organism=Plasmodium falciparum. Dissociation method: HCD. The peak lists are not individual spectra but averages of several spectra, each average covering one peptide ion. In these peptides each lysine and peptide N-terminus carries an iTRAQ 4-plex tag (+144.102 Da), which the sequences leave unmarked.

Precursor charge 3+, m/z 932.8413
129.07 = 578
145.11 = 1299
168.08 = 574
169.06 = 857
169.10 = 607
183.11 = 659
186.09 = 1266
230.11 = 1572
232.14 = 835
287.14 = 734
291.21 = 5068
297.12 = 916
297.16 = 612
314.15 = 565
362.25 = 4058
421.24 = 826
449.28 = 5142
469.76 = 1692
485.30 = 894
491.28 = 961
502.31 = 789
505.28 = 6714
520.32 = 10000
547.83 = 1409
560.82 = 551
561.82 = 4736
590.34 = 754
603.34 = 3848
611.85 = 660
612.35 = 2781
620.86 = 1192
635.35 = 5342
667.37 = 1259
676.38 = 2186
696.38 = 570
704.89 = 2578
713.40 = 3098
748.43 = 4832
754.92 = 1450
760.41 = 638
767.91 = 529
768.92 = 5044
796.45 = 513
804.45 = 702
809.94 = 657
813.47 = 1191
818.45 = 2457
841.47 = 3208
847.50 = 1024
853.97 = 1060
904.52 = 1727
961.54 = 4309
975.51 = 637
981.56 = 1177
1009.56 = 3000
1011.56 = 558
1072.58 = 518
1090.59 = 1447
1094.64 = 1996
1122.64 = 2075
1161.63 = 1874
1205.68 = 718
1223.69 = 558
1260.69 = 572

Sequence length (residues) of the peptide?
The peptide has 26 residues.

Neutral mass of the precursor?
2795.502 Da, found by subtracting 1.00728 from the m/z and multiplying the difference by 3.

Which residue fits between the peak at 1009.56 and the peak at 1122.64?
Here the gap is 113.08, a match for leucine or isoleucine (L/I) with its residue mass of 113.08.

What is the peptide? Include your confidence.
SPRPTSAPAITQGQVAEGGVLDASAK 99%

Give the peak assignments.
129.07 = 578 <?>
145.11 = 1299 <whole tag>
168.08 = 574 <?>
169.06 = 857 <?>
169.10 = 607 <int AP>
183.11 = 659 <?>
186.09 = 1266 <int QG>
230.11 = 1572 <int TQ>
232.14 = 835 <b1>
287.14 = 734 <int TQG>
291.21 = 5068 <y1>
297.12 = 916 <?>
297.16 = 612 <?>
314.15 = 565 <int QGQ>
362.25 = 4058 <y2>
421.24 = 826 <b7 2+>
449.28 = 5142 <y3>
469.76 = 1692 <b8 2+>
485.30 = 894 <b3>
491.28 = 961 <?>
502.31 = 789 <y4-H2O>
505.28 = 6714 <b9 2+>
520.32 = 10000 <y4>
547.83 = 1409 <?>
560.82 = 551 <?>
561.82 = 4736 <b10 2+>
590.34 = 754 <?>
603.34 = 3848 <b11-H2O 2+>
611.85 = 660 <?>
612.35 = 2781 <b11 2+>
620.86 = 1192 <?>
635.35 = 5342 <y5>
667.37 = 1259 <b12-H2O 2+>
676.38 = 2186 <b12 2+>
696.38 = 570 <b13-NH3 2+>
704.89 = 2578 <b13 2+>
713.40 = 3098 <?>
748.43 = 4832 <y6>
754.92 = 1450 <?>
760.41 = 638 <b14-NH3 2+>
767.91 = 529 <?>
768.92 = 5044 <b14 2+>
796.45 = 513 <?>
804.45 = 702 <?>
809.94 = 657 <b15-NH3 2+>
813.47 = 1191 <a7>
818.45 = 2457 <b15 2+>
841.47 = 3208 <b7>
847.50 = 1024 <y7>
853.97 = 1060 <b16 2+>
904.52 = 1727 <y8>
961.54 = 4309 <y9>
975.51 = 637 <b19 2+>
981.56 = 1177 <a9>
1009.56 = 3000 <b9>
1011.56 = 558 <?>
1072.58 = 518 <y10-H2O>
1090.59 = 1447 <y10>
1094.64 = 1996 <a10>
1122.64 = 2075 <b10>
1161.63 = 1874 <y11>
1205.68 = 718 <b11-H2O>
1223.69 = 558 <b11>
1260.69 = 572 <y12>

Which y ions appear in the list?
y1, y2, y3, y4, y5, y6, y7, y8, y9, y10, y11 and y12.

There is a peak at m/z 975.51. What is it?
The ion b19 2+ gives the peak at m/z 975.51; it corresponds to the first 19 residues (SPRPTSAPAITQGQVAEGG), charge 2+.